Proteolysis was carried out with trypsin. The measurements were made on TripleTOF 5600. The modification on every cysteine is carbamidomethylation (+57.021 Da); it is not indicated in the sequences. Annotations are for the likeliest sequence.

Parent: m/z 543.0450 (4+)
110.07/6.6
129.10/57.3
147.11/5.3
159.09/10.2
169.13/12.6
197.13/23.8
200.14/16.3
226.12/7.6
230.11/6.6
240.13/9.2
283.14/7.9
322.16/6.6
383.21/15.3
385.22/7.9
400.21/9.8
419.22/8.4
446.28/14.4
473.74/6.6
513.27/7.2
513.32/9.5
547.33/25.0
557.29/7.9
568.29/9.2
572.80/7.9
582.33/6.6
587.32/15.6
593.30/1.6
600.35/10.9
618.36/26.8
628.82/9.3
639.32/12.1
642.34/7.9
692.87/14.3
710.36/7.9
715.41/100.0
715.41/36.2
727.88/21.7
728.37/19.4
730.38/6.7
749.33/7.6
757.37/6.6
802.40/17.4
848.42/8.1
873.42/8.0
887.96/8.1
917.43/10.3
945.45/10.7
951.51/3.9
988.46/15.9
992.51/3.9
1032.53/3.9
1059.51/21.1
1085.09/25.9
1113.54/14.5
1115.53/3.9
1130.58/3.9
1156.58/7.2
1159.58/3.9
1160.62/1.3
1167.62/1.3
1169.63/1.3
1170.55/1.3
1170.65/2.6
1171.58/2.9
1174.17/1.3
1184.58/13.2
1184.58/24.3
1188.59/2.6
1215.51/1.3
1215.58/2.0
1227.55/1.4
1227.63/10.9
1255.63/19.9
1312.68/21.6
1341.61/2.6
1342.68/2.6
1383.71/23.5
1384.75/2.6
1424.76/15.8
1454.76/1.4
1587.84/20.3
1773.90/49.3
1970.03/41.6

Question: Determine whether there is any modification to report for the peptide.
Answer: No, none to report.

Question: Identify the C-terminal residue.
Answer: K (lysine).

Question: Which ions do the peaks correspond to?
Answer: 446.28 [y4]; 547.33 [y5 +T]; 618.36 [y6 +A]; 715.41 [y7 +P]; 1424.76 [y15]; 1587.84 [y16 +Y]; 1773.90 [y17 +W]; 1970.03 [y19 +PV]; 200.14 [b2 +AK]; 582.33 [b5 +PVW]; 572.80 [b10^2]; 1312.68 [b12 +PA]; 1383.71 [b13 +A]; 1454.76 [b14 +A]; 727.88 [b14^2]; 129.10 [y1-H2O]; 600.35 [y6-H2O]; 385.22 [y8-NH3^2]; 728.37 [b6-NH3]; 400.21 [b7-NH3^2]; 1085.09 [p^2]; 169.13 [PV-CO internal]; 197.13 [PV internal]; 240.13 [PAA internal]; 383.21 [PVW internal]; 159.09 [imm W]

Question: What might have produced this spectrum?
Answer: AKPVWYAGRDPAAAPATGNKK - secure, 99%

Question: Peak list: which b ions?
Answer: b2, b5, b10, b12, b13 and b14.

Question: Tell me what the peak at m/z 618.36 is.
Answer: The peak at m/z 618.36 is the ion y6, which here means the last 6 residues (ATGNKK), charge 1+.

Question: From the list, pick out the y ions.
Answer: y4, y5, y6, y7, y15, y16, y17 and y19.